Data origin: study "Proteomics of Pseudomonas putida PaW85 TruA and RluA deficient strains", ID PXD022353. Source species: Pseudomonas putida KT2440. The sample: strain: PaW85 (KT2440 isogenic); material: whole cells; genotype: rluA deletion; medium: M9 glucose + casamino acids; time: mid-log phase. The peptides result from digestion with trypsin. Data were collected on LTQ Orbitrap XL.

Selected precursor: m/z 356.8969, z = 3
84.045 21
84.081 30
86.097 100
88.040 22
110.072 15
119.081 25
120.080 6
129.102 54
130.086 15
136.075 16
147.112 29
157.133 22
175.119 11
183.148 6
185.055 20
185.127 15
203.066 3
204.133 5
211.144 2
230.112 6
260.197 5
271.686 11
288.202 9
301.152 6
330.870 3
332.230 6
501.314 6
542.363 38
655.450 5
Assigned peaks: 147.11 -> y1 +K, 204.13 -> y2 +G, 332.23 -> y3 +K, 542.36 -> y5 +PL, 271.69 -> y5(2+), 655.45 -> y6 +L, 230.11 -> b2 +TQ, 301.15 -> b3 +A, 129.10 -> y1-H2O, 130.09 -> y1-NH3, 157.13 -> AI-CO internal, 183.15 -> LP-CO internal, 185.13 -> AI internal, 211.14 -> LP internal, 84.05 -> imm(Q-NH3), 84.08 -> imm(K-NH3), 86.10 -> imm(L/I)
Call: TQAILPLKGK
Assignment confidence: near certain, 99%
Modifications: none
Monoisotopic mass: 1067.6703 Da
Mass error: -1.3 ppm
Matched intensity: 72%
Bonds covered: 7 of 9
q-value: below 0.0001
Order not shown by the fragments: T1-Q2, P6-L7